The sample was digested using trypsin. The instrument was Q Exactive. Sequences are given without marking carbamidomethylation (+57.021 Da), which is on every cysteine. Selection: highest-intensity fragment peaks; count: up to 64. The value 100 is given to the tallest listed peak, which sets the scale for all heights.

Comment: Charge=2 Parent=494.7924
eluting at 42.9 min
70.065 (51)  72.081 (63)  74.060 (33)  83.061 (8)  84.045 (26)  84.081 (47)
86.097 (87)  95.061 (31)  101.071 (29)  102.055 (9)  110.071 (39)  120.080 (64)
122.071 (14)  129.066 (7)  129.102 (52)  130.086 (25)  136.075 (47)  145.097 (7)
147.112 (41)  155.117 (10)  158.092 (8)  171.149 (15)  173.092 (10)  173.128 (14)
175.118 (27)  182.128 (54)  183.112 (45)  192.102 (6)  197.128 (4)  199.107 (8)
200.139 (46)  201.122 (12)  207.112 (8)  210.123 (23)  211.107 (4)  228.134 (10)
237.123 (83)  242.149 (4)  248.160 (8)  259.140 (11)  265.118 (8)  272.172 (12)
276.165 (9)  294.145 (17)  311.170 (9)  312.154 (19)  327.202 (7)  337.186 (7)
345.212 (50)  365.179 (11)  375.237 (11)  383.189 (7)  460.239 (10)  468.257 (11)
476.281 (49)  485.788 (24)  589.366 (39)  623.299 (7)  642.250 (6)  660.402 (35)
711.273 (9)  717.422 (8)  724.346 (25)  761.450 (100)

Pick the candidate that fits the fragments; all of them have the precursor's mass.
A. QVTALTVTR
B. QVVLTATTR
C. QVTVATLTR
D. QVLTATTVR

It is A, QVTALTVTR. In terms of matched b and y ions, the counts are 8 for A, 5 for B, 5 for C and 5 for D.

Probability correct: 99%
Explained peaks:
72.081	Imm-V
74.060	Imm-T
84.045	Imm-Q-NH3
86.097	Imm-L/I
101.071	a1+
158.092	y1-NH3+
175.118	y1+
200.139	a2+
210.123	b2-H2O+
211.107	b2-NH3+
228.134	b2+
259.140	y2-NH3+
276.165	y2+
311.170	b3-H2O+
312.154	b3-NH3+
375.237	y3+
383.189	b4-NH3+
476.281	y4+
485.788	p-H2O++
589.366	y5+
660.402	y6+
761.450	y7+